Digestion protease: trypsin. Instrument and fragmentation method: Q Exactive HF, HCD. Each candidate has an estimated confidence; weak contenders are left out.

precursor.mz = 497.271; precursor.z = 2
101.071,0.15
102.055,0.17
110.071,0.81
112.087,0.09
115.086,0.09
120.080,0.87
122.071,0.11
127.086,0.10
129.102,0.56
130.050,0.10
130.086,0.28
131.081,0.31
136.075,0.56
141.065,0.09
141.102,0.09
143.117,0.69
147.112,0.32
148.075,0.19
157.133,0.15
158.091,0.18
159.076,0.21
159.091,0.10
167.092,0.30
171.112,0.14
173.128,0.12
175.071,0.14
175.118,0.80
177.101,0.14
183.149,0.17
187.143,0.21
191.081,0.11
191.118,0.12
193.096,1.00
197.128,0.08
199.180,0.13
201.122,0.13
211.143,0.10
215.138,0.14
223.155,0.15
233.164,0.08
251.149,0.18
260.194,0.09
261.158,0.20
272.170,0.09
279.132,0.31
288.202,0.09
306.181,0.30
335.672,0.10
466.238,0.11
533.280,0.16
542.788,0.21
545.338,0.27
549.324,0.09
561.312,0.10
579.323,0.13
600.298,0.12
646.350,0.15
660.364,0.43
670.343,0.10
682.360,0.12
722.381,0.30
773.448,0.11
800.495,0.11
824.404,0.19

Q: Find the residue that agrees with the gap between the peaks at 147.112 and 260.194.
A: It works out to 113.082, which fits leucine or isoleucine (L/I) (residue mass 113.084).

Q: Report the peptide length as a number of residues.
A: It has 11 residues.

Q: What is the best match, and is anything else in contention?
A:
#1 SAIGGFGGSLK: 98%

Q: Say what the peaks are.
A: 147.112 y1 | 260.194 y2 | 722.381 y8 | 159.076 b2 | 129.102 y1-H2O | 130.086 y1-NH3 | 141.065 b2-H2O | 131.081 a2 | 120.080 Imm-F

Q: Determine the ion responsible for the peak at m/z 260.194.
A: m/z 260.194 is due to y2, that is, the last 2 residues (LK), charge 1+.

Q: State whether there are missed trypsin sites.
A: Missed cleavages: none.

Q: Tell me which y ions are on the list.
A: y1, y2 and y8.